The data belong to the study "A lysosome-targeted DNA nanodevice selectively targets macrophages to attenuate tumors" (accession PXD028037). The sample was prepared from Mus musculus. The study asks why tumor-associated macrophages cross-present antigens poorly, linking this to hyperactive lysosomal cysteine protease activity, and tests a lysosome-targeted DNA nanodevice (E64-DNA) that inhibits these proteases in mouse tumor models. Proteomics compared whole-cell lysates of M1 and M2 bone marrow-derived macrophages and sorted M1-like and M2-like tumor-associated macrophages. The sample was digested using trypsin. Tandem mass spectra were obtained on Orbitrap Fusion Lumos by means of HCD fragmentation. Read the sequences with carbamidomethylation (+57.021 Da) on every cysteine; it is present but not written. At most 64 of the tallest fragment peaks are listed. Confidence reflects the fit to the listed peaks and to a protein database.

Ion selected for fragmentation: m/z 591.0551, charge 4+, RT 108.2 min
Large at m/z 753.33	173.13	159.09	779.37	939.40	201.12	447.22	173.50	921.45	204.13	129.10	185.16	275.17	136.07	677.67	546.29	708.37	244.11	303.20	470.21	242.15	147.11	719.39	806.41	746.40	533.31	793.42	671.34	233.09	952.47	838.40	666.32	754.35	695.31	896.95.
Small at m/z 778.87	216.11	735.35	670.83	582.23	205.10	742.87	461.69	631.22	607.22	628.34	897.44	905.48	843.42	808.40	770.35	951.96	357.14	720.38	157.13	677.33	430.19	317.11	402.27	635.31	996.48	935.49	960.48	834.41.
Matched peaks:
147.11: y1
204.13: y2
275.17: y3
447.22: y5
546.29: y6
746.40: y8
960.48: y18^2+
201.12: b2
742.87: b13^2+
808.40: b14^2+
129.10: y1-H2O
430.19: y5-NH3
838.40: y16-NH3^2+
951.96: y18-NH3^2+
843.42: b15-NH3^2+
173.13: a2
952.47: y18-NH3^2+ M+1
Best hit: SLLQQVQLGHHNEMSLVGDAGK
Assignment confidence: very likely, 90%
PTMs: none; Elemental formula: C100H165N31O33S; Calculated monoisotopic mass: 2360.1907 Da; Precursor mass error: +0.3 ppm; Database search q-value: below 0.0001; From protein: Z-DNA-binding protein 1 (Zbp1, Q9QY24); Protein positions: 243-264; Taxon: Mus musculus